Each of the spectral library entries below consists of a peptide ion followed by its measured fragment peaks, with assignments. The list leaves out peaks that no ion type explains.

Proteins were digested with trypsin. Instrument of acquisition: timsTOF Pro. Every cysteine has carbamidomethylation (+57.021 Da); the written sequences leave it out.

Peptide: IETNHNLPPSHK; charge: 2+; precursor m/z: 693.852
<pre>
mass_to_charge:468.261 rel_int:205 ion:y(4)
mass_to_charge:547.288 rel_int:150 ion:y(5)-18
mass_to_charge:565.302 rel_int:1000 ion:y(5)
mass_to_charge:572.793 rel_int:504 ion:y(10)^2+
mass_to_charge:595.271 rel_int:282 ion:b(5)
mass_to_charge:628.303 rel_int:137 ion:y(11)-18^2+
mass_to_charge:637.308 rel_int:145 ion:y(11)^2+
mass_to_charge:678.389 rel_int:180 ion:y(6)
mass_to_charge:684.841 rel_int:133 ion:prec-18^2+
mass_to_charge:685.352 rel_int:364 ion:prec-17^2+
mass_to_charge:709.324 rel_int:461 ion:b(6)
mass_to_charge:792.439 rel_int:176 ion:y(7)
mass_to_charge:805.388 rel_int:298 ion:b(7)-17
mass_to_charge:822.402 rel_int:793 ion:b(7)
mass_to_charge:929.486 rel_int:161 ion:y(8)
mass_to_charge:1043.525 rel_int:174 ion:y(9)
</pre>
Probability: 0.99

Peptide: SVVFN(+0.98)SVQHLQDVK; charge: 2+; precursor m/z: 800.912
<pre>
mass_to_charge:286.178 rel_int:296 ion:b(3)
mass_to_charge:472.233 rel_int:275 ion:y(4)-17
mass_to_charge:527.282 rel_int:227 ion:y(9)^2+
mass_to_charge:548.282 rel_int:293 ion:b(10)-17^2+
mass_to_charge:602.337 rel_int:365 ion:y(5)
mass_to_charge:617.294 rel_int:222 ion:b(6)-18
mass_to_charge:699.361 rel_int:319 ion:y(12)-17^2+
mass_to_charge:707.863 rel_int:1000 ion:y(12)^2+
mass_to_charge:739.403 rel_int:171 ion:y(6)
mass_to_charge:867.462 rel_int:127 ion:y(7)
mass_to_charge:1053.563 rel_int:143 ion:y(9)
mass_to_charge:1112.564 rel_int:201 ion:b(10)
mass_to_charge:1113.565 rel_int:257 ion:b(10) isotope
mass_to_charge:1168.581 rel_int:281 ion:y(10)
</pre>
Probability: 0.99

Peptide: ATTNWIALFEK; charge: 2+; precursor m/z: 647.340
<pre>
mass_to_charge:256.124 rel_int:120 ion:b(3)-18
mass_to_charge:276.151 rel_int:104 ion:y(2)
mass_to_charge:371.205 rel_int:124 ion:int. WIA
mass_to_charge:423.215 rel_int:182 ion:y(3)
mass_to_charge:485.249 rel_int:110 ion:int. NWIA
mass_to_charge:536.297 rel_int:251 ion:y(4)
mass_to_charge:607.338 rel_int:1000 ion:y(5)
mass_to_charge:638.824 rel_int:160 ion:prec-17^2+
mass_to_charge:720.423 rel_int:818 ion:y(6)
mass_to_charge:906.498 rel_int:352 ion:y(7)
mass_to_charge:1020.546 rel_int:155 ion:y(8)
mass_to_charge:1121.604 rel_int:84 ion:y(9)
</pre>
Probability: 0.99

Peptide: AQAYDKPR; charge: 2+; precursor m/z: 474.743
<pre>
mass_to_charge:383.233 rel_int:75 ion:y(3)-17
mass_to_charge:400.259 rel_int:311 ion:y(3)
mass_to_charge:430.710 rel_int:73 ion:y(7)-17^2+
mass_to_charge:498.258 rel_int:86 ion:y(4)-17
mass_to_charge:515.286 rel_int:609 ion:y(4)
mass_to_charge:677.314 rel_int:60 ion:b(6)
mass_to_charge:678.346 rel_int:637 ion:y(5)
mass_to_charge:731.370 rel_int:42 ion:y(6)-18
mass_to_charge:732.362 rel_int:375 ion:y(6)-17
mass_to_charge:749.384 rel_int:1000 ion:y(6)
mass_to_charge:860.415 rel_int:244 ion:y(7)-17
</pre>
Probability: 0.99